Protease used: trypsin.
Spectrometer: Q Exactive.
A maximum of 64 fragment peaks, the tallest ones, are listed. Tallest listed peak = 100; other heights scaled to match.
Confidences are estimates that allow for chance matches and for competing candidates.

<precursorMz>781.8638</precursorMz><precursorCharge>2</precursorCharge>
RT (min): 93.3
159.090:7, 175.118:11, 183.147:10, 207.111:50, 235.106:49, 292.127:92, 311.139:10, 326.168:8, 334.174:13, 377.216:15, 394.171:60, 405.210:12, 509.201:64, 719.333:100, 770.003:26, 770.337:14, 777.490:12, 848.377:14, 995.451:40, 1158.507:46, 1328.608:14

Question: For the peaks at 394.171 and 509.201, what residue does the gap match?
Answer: The residue matching the gap of 115.030 is asparagine (N) with deamidation, residue mass 115.027.

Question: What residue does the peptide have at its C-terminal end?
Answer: K = lysine.

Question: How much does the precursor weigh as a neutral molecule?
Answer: 1561.713 Da, obtained as 2 × (m/z − 1.00728).

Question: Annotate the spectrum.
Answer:
* 207.111 = a2
* 235.106 = b2
* 292.127 = b3
* 311.139 = internal YF
* 326.168 = internal PLN[Deamidated]
* 334.174 = internal YGL
* 377.216 = a4
* 394.171 = y3
* 405.210 = b4
* 509.201 = y4
* 719.333 = y6
* 848.377 = y7
* 995.451 = y8
* 1158.507 = y9
* 1328.608 = y11

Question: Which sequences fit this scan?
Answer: AYGLYFEPLN[Deamidated]C[Carbamidomethyl]SK
P(correct): 99%

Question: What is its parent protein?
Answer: Peroxiredoxin (bcp2, A0A0K2GIB3, Nitrospira moscoviensis), residues 107 to 119.